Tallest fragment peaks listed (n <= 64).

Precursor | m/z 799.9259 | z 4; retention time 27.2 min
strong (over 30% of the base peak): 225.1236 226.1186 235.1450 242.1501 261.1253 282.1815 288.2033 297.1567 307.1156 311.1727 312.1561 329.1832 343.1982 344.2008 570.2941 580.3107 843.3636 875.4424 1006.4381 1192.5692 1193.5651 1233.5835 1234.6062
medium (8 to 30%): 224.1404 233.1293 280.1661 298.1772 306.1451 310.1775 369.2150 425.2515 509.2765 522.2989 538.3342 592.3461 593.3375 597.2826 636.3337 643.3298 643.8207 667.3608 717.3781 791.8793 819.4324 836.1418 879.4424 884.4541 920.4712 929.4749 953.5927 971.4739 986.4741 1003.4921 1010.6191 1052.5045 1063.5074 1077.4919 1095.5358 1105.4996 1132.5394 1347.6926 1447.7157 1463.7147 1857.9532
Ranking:
1) QLSPLALM(ox)EGGVKPQAITLTEQGTHAYQAK | 90%
Elemental formula: C140H230N38O45S
Monoisotopic mass: 3195.6598 Da
Error: +4.6 ppm
Share of listed intensity explained: 41%
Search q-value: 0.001
Protein match: Uncharacterized protein (NITMOv2_1456, A0A0K2GAA6)
Protein positions: 27-56
Taxon: Nitrospira moscoviensis
Order not shown by the fragments: Q1-L2, P4-I17, T18-L19, G23-T24, Y27-K30
What each peak is: 242.1501: b2, 311.1727: b3-H2O, 282.1815: internal PLA, 225.1236: b2-NH3, 580.3107: y5, 875.4424: y8, 1233.5835: y11, 297.1567: internal PQA, 329.1832: b3, 312.1561: b3-NH3, 986.4741: y9-NH3, 1132.5394: y10, 509.2765: y4, 224.1404: b2-H2O, 298.1772: internal LSP, 1447.7157: y13, 717.3781: y6, 592.3461: b6-H2O, 1003.4921: y9, 280.1661: internal LSP-H2O, 369.2150: internal SPLA, 593.3375: b6-NH3, 920.4712: y17-NH3++, 425.2515: internal KPQA, 1095.5358: b11-H2O, 522.2989: b5-NH3

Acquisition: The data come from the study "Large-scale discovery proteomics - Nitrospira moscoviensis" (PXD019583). Source organism: Nitrospira moscoviensis. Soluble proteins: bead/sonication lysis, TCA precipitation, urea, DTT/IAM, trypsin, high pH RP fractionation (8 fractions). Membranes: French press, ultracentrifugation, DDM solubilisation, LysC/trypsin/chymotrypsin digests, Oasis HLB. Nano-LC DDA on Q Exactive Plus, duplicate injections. Sample details: strain: M-1; genome: NZ_CP011801.1; material: cells; medium: NOB mineral salts medium with nitrite; setting: membrane bioreactor, steady state; extract: membrane protein fraction (DDM solubilised). Proteins were digested with trypsin.